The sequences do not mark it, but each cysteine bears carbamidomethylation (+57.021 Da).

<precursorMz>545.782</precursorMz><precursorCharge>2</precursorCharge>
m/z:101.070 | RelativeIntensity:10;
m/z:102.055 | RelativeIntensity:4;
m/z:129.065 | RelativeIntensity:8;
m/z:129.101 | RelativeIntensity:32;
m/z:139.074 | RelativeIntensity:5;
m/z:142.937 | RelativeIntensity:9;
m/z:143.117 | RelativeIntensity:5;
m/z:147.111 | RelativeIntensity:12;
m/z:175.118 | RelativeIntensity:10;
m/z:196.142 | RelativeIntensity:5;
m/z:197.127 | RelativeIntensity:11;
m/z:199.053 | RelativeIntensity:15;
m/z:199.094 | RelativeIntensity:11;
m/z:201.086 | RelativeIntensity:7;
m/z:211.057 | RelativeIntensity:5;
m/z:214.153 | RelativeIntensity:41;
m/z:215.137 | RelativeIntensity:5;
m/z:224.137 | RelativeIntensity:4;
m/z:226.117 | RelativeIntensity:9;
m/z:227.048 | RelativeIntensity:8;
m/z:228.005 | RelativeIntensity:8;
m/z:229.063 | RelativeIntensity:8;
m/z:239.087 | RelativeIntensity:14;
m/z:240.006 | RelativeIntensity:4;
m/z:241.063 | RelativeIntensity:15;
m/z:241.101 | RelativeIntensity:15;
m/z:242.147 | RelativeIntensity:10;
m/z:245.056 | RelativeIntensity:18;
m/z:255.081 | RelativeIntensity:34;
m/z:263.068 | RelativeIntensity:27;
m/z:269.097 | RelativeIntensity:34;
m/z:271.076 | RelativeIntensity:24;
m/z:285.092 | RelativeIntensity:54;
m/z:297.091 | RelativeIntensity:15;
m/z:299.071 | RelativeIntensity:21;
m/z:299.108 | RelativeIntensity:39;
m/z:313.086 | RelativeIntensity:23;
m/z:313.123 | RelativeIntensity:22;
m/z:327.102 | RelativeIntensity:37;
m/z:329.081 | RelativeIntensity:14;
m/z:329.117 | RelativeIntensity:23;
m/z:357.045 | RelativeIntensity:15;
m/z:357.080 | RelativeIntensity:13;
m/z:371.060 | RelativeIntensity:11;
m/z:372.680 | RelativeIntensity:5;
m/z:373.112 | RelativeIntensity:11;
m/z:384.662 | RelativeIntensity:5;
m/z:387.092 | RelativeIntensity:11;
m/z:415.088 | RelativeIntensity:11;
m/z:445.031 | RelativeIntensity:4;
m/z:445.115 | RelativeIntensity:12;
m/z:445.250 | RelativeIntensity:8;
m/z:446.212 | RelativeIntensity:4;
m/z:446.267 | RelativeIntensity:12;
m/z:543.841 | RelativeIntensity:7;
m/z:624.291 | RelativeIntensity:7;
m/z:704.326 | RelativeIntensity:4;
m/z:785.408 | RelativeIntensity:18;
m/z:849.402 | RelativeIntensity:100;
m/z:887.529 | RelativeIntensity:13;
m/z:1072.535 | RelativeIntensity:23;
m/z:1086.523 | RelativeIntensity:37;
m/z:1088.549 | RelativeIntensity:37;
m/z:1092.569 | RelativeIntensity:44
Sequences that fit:
  QIPQATASM[+15.9949]K, probability 0.90
Chemical formula: C45H79N13O16S
Matched intensity: 20%
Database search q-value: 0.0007
Precursor neutral mass: 1089.549 Da
Residues the ladder does not order: Q1-I2, P3-Q4, A5-M9
Peak annotations:
a1	101.070
y1-H2O	129.101
y1	147.111
a2	214.153
b2-H2O	224.137
b2	242.147
y6	624.291
y8	849.402

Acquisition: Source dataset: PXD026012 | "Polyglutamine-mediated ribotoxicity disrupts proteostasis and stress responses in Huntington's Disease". Organisms in this study: Homo sapiens and Mus musculus. Conditions of this sample: method: HCD, Orbitrap MS/MS peak list (MaxQuant). enzyme=trypsin. Peaks come from MaxQuant's processed lists, in which most multiply charged fragments are given as 1+.